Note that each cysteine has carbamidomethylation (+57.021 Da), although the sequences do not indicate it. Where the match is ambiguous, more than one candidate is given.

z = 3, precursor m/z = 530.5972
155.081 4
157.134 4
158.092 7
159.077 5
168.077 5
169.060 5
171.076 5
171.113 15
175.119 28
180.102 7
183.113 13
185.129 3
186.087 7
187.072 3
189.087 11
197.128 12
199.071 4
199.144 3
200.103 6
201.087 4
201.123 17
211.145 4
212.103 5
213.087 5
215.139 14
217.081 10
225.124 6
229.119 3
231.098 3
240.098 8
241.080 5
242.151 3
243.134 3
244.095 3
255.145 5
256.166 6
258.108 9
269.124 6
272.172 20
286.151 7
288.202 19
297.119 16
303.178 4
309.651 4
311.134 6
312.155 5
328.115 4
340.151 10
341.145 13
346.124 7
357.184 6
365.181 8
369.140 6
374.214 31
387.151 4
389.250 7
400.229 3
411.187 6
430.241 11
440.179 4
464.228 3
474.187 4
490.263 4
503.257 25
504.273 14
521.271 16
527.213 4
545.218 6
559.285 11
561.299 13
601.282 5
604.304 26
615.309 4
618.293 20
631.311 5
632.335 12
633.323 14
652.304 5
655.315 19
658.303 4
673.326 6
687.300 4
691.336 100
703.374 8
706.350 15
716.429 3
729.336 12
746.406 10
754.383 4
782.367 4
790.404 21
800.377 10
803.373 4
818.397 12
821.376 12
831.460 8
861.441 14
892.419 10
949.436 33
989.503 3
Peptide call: AALSEEQAVSTEAQR (0.99)
PTMs: none; Chemical formula: C64H108N20O27; Calculated monoisotopic mass: 1588.7693 Da; Precursor mass error: +0.3 ppm; Explained intensity: 34%; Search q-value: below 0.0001; Source protein: OmpA domain protein (SPO3171, Q5LNN2); Organism: Ruegeria pomeroyi; Observed mass: 1588.770 Da; Order not fixed by the main ion series: A1-L3, S4-E6
Annotated peaks:
175.119: y(1) +R
303.178: y(2) +Q
374.214: y(3) +A
503.257: y(4) +E
604.304: y(5) +T
691.336: y(6) +S
790.404: y(7) +V
861.441: y(8) +A
989.503: y(9) +Q
256.166: b(3) +AAL
601.282: b(6) +SEE
729.336: b(7) +Q
800.377: b(8) +A
158.092: y(1)-NH3
286.151: y(2)-NH3
357.184: y(3)-NH3
673.326: y(6)-H2O
782.367: b(8)-H2O
328.115: internal SEE-H2O
346.124: internal SEE
369.140: internal EEQ-H2O
387.151: internal EEQ

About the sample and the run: Species listed for the study: Alteromonas macleodii and Ruegeria pomeroyi DSS-3. Recorded for this sample: strain: DSS-3; material: cells; medium: acetate. Enzyme used for proteolysis: trypsin. The peptides were measured on Orbitrap Fusion.